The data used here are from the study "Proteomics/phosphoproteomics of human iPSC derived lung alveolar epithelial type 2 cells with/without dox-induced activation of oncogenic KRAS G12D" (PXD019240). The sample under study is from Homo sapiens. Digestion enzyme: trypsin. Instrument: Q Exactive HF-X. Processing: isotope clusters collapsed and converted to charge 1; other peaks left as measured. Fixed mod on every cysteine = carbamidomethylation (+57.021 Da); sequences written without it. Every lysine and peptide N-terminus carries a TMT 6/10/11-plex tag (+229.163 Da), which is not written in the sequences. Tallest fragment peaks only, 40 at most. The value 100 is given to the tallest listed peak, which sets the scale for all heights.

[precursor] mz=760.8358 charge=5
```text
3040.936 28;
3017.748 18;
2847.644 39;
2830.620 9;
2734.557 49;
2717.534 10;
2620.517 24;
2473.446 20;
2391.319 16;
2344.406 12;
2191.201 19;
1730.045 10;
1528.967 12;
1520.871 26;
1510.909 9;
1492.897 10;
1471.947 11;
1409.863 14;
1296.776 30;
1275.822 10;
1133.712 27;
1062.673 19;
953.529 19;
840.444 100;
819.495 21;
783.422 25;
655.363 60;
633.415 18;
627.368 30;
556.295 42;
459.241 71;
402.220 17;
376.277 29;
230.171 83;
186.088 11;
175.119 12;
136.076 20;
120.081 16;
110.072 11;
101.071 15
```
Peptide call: GDGPVQGIINFEQKESNGPVKVWGSIK
Reliability: 99%
Elemental formula: C161[13C]16H283N39[15N]4O48
Calculated monoisotopic mass: 3799.1444 Da
Precursor error: -0.5 ppm
Explained intensity: 76%
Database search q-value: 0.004
Observed mass: 3799.143 Da
Order not shown by the fragments: G1-D2, Q13-E15, S16-N17, P19-V20, K21-V22, G24-I26
Ions assigned: imm(Q) = 101.071 | imm(F) = 120.081 | internal-QG = 186.088 | intact tag = 230.171 | y1 = 376.277 | b2 = 402.220 | b3 = 459.241 | b4 = 556.295 | a5 = 627.368 | y4 = 633.415 | b5 = 655.363 | b6 = 783.422 | y5 = 819.495 | b7 = 840.444 | b8 = 953.529 | y7 = 1275.822 | y9 = 1471.947 | y10 = 1528.967 | y12 = 1730.045 | y15 = 2344.406 | y16 = 2473.446 | y17 = 2620.517 | y18-NH3 = 2717.534 | y18 = 2734.557 | y19-NH3 = 2830.620 | y19 = 2847.644 | y21 = 3017.748